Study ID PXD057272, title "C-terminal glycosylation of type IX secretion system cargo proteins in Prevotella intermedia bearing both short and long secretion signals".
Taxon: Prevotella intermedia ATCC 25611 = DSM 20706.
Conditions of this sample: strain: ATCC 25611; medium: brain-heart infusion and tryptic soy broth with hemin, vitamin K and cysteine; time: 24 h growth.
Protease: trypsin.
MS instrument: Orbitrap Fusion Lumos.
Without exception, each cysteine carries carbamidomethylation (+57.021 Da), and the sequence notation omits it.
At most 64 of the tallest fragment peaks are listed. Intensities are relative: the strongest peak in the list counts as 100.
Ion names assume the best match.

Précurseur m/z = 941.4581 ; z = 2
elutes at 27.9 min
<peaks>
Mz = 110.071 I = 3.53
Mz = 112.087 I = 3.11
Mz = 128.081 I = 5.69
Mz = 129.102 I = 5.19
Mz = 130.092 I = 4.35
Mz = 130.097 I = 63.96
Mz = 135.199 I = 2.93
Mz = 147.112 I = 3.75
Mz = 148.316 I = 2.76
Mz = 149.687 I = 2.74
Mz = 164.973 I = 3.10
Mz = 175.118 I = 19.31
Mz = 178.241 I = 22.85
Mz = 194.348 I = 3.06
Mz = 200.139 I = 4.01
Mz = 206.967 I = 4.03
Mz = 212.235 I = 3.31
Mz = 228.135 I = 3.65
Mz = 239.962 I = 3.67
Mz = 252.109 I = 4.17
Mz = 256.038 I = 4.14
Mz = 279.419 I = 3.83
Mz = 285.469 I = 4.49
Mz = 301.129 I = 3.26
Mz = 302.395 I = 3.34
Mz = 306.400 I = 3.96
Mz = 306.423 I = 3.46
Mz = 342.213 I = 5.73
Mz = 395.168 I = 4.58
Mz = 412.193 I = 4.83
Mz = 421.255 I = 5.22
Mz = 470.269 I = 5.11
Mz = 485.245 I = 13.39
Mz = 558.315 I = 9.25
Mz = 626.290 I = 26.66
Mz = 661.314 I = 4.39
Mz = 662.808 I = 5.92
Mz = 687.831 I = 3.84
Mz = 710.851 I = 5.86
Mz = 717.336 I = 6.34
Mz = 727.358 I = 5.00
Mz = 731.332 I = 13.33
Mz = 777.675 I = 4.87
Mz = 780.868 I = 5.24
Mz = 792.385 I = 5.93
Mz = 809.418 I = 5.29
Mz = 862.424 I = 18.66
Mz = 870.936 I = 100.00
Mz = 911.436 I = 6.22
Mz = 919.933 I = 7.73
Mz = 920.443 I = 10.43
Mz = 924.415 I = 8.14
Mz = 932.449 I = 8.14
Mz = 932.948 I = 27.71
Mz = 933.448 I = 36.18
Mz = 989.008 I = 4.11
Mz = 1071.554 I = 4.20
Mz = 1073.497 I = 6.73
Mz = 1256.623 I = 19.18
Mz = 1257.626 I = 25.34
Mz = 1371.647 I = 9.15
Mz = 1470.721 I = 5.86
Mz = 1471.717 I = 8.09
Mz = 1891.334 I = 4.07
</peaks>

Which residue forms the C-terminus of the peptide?
It is arginine (R).

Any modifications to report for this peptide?
Yes. On the peptide: an acetaldehyde adduct on the N-terminus.

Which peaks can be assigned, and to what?
110.07 imm(H), 112.09 imm(R-17), 175.12 y1, 252.11 int HN, 395.17 b3-17, 412.19 b3, 421.26 y3, 485.25 int NRVD, 558.32 y4, 626.29 b5, 662.81 b11^2+, 727.36 y12-17^2+, 731.33 b12^2+, 780.87 b13^2+, 792.39 y6-17, 809.42 y6, 862.42 y14-17^2+, 870.94 y14^2+, 932.45 precursor-18^2+, 932.95 precursor-17^2+, 933.45 precursor-17^2+ M+1, 1071.55 y8, 1073.50 b9, 1256.62 y10, 1257.63 y10 M+1, 1371.65 y11, 1470.72 y12, 1471.72 y12 M+1

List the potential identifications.
1) [Delta:H(2)C(2)]-DNRVDANYVHNHVFR - 0.90

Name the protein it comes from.
Outer membrane protein Omp28 (CTM58_08620, A0A2M8TW29), residues 183 to 197; it is shared, with other genes numbering 1.

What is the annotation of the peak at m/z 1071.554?
Ion y8 is the peak at m/z 1071.554: the last 8 residues (YVHNHVFR), charge 1+.